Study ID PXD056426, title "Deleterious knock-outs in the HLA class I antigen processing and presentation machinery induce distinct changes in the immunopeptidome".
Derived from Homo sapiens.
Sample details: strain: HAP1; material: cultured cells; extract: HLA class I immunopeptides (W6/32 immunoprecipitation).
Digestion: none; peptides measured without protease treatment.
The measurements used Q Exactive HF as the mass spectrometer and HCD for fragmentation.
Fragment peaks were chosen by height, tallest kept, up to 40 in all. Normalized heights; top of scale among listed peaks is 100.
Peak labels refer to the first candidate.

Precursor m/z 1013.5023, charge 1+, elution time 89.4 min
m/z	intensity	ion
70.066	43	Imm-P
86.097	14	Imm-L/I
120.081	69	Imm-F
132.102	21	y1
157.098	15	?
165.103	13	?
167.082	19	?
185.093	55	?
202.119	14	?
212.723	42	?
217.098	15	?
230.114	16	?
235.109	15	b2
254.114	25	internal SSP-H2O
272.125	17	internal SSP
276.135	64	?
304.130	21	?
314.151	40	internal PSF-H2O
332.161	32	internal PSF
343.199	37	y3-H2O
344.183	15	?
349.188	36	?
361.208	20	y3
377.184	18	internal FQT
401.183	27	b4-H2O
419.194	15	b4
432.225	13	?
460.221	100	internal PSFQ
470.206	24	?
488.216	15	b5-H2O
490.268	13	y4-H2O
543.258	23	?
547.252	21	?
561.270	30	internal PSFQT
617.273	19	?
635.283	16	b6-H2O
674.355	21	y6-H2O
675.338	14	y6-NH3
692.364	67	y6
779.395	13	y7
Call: FSSPSFQTL [near certain]
Molecular formula: C47H68N10O15
Calculated mass: 1012.4866 Da
Bonds covered: 5 of 8
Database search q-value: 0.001
Protein: TBC1 domain family member 22B (TBC1D22B, Q9NU19)